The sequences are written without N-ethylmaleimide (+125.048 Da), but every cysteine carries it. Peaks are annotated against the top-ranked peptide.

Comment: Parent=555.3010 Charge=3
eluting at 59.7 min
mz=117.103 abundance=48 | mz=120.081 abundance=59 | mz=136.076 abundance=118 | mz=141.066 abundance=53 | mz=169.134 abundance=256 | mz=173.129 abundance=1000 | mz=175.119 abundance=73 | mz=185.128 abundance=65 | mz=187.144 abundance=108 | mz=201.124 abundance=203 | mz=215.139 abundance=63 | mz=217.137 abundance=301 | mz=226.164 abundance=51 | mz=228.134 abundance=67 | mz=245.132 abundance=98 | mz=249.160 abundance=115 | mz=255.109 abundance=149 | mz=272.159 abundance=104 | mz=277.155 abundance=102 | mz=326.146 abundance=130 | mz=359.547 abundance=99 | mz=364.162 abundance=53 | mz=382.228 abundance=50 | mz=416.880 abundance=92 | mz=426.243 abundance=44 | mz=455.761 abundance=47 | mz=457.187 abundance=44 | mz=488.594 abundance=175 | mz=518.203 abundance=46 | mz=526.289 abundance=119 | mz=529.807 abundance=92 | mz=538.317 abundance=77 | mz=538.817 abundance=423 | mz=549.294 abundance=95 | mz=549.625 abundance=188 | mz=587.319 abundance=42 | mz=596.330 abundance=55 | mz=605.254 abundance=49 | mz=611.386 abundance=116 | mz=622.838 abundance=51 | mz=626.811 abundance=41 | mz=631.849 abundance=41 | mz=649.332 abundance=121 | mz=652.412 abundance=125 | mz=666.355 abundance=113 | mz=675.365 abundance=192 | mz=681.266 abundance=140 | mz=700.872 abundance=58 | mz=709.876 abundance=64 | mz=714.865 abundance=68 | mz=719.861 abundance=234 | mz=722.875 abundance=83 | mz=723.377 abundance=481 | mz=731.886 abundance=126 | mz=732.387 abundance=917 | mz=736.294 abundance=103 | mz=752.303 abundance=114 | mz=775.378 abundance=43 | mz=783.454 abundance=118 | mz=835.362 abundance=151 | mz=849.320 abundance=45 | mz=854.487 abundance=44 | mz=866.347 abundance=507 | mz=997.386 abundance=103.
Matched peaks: 185.128 y1 +R[+10.0083], 382.228 y6²⁺, 538.817 y8²⁺ +FR[+10.0083], 596.330 y9²⁺ +D, 631.849 y10²⁺ +A, 675.365 y11²⁺ +S, 732.387 y12²⁺ +N, 488.594 y12³⁺, 526.289 y13³⁺ +I, 201.124 b2 +SI, 622.838 y10-H2O²⁺, 666.355 y11-H2O²⁺, 723.377 y12-H2O²⁺, 173.129 a2, 549.294 parent-H2O³⁺, 549.625 parent-NH3³⁺, 228.134 internal IN, 120.081 imm F
Matches:
1) SINSADFR[+10.0083]PAR[+10.0083]PFR[+10.0083]	firm, 99%
PTMs: a heavy SILAC label on R8, a heavy SILAC label on R11 and a heavy SILAC label on R14
Molecular formula: C54[13C]18H112N12[15N]12O20
Monoisotopic mass: 1662.8733 Da
Mass error: +4.7 ppm
Bonds covered: 8 of 13
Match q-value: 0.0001
Precursor neutral mass: 1662.881 Da

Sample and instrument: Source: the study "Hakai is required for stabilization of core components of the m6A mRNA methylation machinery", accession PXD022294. Organism of origin: Drosophila melanogaster. Conditions of this sample: strain: S2R+; material: cells; silac mix: Hakai knockdown (heavy) vs lacZ control knockdown (light), forward. Digested with trypsin. Peptides were fragmented with HCD and the spectra were recorded on Q Exactive Plus.